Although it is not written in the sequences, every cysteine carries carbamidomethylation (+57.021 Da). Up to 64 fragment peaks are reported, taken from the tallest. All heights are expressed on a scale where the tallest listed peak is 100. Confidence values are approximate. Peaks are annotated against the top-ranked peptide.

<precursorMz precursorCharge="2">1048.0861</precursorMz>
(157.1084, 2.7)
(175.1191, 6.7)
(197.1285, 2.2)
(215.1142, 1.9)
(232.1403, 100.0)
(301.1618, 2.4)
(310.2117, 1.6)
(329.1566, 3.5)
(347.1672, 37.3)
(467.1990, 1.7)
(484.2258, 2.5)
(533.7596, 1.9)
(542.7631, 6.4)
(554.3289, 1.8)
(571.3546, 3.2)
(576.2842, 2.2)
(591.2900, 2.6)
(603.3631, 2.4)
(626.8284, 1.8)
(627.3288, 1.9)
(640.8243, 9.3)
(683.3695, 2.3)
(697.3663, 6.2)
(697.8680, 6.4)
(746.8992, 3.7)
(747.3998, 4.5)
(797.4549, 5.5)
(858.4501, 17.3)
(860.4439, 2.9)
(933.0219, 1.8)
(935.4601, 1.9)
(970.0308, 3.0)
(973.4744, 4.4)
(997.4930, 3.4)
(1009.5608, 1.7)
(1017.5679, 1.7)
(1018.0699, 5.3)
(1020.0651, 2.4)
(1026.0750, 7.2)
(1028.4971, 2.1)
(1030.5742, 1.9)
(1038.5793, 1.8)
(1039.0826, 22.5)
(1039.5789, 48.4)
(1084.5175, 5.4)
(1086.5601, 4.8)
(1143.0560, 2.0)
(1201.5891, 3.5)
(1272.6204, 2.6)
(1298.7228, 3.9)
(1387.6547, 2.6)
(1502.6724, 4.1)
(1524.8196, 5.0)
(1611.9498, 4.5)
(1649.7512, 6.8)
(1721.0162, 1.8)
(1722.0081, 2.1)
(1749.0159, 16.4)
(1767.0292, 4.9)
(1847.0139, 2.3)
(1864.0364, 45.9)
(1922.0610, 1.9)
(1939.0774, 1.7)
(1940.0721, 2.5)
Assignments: 157.1084 is y1-H2O, 175.1191 is y1, 215.1142 is y2-NH3, 232.1403 is y2, 329.1566 is y3-H2O, 347.1672 is y3, 467.1990 is y4-NH3, 484.2258 is y4, 554.3289 is b5-NH3, 571.3546 is b5, 797.4549 is b7, 970.0308 is y18(2+), 1038.5793 is y10, 1039.0826 is precursor-H2O(2+), 1039.5789 is precursor-NH3(2+), 1298.7228 is y12, 1524.8196 is y14, 1611.9498 is b15, 1721.0162 is a16, 1722.0081 is a16+i, 1749.0159 is b16, 1847.0139 is b17-NH3, 1864.0364 is b17, 1922.0610 is y18-NH3, 1939.0774 is y18, 1940.0721 is y18+i
Shortlist: {"RSTILPEFIGLTIAVHN(deam)GR": "90%"}
Mods: deamidation on N17; Precursor error: -0.4 ppm; Share of listed intensity explained: 69%; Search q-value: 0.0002; Source protein: Small ribosomal subunit protein uS19 (rpsS, Q0K623); Location: 37-55; Measured neutral mass: 2094.158 Da; Order taken from the database: S2-L5, P6-E7, F8-I9, G10-V15

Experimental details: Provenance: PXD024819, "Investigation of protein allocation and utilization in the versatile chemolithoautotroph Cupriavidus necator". Origin (species): Cupriavidus necator H16. Sample details: strain: H16 (DSM 428); genome: GCA_000009285.2; material: whole cells; setting: chemostat steady state; medium: minimal medium, ammonium limitation (fructose carbon source); dilution rate: 0.20 per hour. Proteins were digested with trypsin. Mass spectrometer: Q Exactive HF. Fragmentation method: HCD.